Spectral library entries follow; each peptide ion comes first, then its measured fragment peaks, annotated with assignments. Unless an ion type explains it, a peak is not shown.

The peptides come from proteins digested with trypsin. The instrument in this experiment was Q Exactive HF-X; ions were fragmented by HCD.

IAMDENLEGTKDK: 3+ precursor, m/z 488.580
	102.057 [156] [imm. E]
	104.054 [420] [imm. M]
	129.104 [433] [y1-H2O+]
	130.088 [101] [y1-NH3+]
	147.115 [172] [y1+]
	157.136 [1000] [a2+]
	175.092 [510] [int AM-CO]
	185.131 [663] [b2+]
	200.142 [56] [int NL-CO]
	203.087 [194] [int AM]
	217.084 [106] [int DE-CO]
	219.082 [151] [int MD-CO]
	226.085 [42] [int EN-H2O]
	228.137 [69] [int NL]
	230.153 [42] [int TK]
	243.136 [49] [int LE]
	244.096 [83] [int EN]
	245.079 [213] [int DE]
	247.078 [288] [int MD]
	262.143 [254] [y2+]
	318.116 [165] [int AMD]
	330.176 [48] [y6-H2O++]
	339.171 [39] [int ENL-H2O]
	341.112 [37] [int DEN-H2O]
	357.181 [46] [int ENL]
	359.124 [195] [int DEN]
	372.231 [30] [y3-H2O+]
	376.122 [129] [int MDE]
	390.240 [151] [y3+]
	402.202 [83] [int GTKD]
	431.201 [52] [b4+]
	447.158 [44] [int AMDE]
	452.745 [65] [y8++]
	472.208 [68] [int DENL]
	491.288 [81] [y4+]
	508.263 [150] [y9-H2O++]
	517.268 [156] [y9++]
	530.298 [102] [y5-H2O+]
	548.311 [765] [y5+]
	566.273 [67] [y10-NH3++]
	574.783 [341] [y10++]
	631.294 [44] [y11-H2O++]
	631.790 [95] [y11-NH3++]
	640.303 [596] [y11++]
	657.263 [59] [b6-NH3+]
	659.345 [267] [y6-H2O+]
	666.816 [33] [y12-H2O++]
	667.315 [55] [y12-NH3++]
	674.288 [111] [b6+]
	675.822 [537] [y12++]
	677.355 [614] [y6+]
	790.439 [275] [y7+]
	886.466 [28] [y8-H2O+]
	904.483 [309] [y8+]
	1015.509 [54] [y9-H2O+]
	1016.509 [64] [y9-NH3+]
	1033.535 [173] [y9+]
	1130.543 [48] [y10-H2O+]
	1148.557 [417] [y10+]
Match probability: 99%